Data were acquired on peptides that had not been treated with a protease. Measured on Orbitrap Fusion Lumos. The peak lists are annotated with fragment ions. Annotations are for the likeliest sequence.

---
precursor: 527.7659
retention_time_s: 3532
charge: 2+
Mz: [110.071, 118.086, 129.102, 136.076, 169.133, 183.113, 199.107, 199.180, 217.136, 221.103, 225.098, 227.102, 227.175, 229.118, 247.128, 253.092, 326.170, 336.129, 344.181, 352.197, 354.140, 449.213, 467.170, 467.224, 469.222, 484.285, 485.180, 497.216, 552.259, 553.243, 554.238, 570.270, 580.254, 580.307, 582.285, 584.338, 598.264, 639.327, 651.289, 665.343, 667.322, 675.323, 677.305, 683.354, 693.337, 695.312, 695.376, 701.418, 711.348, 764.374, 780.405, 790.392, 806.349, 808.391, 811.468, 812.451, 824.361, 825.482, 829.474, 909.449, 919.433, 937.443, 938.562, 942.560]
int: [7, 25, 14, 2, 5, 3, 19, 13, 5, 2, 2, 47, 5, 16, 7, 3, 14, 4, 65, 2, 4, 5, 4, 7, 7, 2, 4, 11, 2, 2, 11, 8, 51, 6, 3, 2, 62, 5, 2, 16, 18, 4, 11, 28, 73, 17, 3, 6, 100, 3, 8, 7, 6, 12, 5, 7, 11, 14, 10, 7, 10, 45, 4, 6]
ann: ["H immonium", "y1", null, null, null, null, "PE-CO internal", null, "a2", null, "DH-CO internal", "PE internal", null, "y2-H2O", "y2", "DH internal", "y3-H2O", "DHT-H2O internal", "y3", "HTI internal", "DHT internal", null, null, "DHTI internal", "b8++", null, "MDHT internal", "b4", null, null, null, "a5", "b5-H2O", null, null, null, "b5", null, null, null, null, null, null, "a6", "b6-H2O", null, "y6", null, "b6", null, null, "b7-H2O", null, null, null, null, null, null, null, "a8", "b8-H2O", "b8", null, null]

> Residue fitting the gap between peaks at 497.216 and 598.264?
The interval measures 101.048 and matches threonine (T), residue mass 101.048.

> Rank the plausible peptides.
LMDHTIPEV (0.99)

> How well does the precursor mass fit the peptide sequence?
The error is +0.7 ppm, given a calculated m/z of 527.7655.

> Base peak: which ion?
It is b6 at m/z 711.348: the first 6 residues (LMDHTI), charge 1+.